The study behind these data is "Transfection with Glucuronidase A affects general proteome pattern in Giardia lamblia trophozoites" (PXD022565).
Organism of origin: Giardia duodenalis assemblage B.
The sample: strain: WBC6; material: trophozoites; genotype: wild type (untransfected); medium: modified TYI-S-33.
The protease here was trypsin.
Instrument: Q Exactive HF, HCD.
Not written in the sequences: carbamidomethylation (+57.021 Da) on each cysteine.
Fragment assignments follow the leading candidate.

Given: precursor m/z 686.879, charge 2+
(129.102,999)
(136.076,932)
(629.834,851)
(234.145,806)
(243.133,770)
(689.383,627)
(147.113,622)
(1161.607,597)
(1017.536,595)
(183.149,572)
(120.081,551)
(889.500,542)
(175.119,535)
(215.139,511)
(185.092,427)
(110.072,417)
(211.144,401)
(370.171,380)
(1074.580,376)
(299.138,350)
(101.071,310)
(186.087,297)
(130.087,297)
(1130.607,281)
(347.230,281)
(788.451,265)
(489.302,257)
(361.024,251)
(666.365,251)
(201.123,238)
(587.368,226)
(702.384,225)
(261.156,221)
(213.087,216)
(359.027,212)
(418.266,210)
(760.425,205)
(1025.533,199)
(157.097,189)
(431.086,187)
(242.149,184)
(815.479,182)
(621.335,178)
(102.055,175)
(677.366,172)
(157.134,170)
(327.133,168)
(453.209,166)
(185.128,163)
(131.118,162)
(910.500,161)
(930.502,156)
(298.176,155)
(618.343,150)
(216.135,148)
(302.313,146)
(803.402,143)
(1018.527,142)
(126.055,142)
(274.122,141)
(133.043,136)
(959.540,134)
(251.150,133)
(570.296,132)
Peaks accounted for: 175.119 -> y1 +R, 587.368 -> y5, 702.384 -> y6 +D, 815.479 -> y7 +L, 930.502 -> y8 +D, 1017.536 -> y9 +S, 1130.607 -> y10 +I, 243.133 -> b2 +LE, 621.335 -> y11-H2O++, 215.139 -> a2, 102.055 -> immonium E
Suggested sequence: LEISDLDGNLKR
Probability: 90%
Other contenders: none
Molecular formula: C58H101N17O21
Bonds covered: 7 of 11
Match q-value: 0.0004
Neutral mass: 1371.743 Da
Likely co-fragmented peptide: LPSGQTVAEAALSK, 2+, precursor 686.38. Ions: 147.113 -> y1, 211.144 -> b2, 234.145 -> y2, 298.176 -> b3, 347.230 -> y3, 418.266 -> y4, 489.302 -> y5, 618.343 -> y6, 689.383 -> y7, 788.451 -> y8, 889.500 -> y9, 1025.533 -> b11, 1074.580 -> y11, 1161.607 -> y12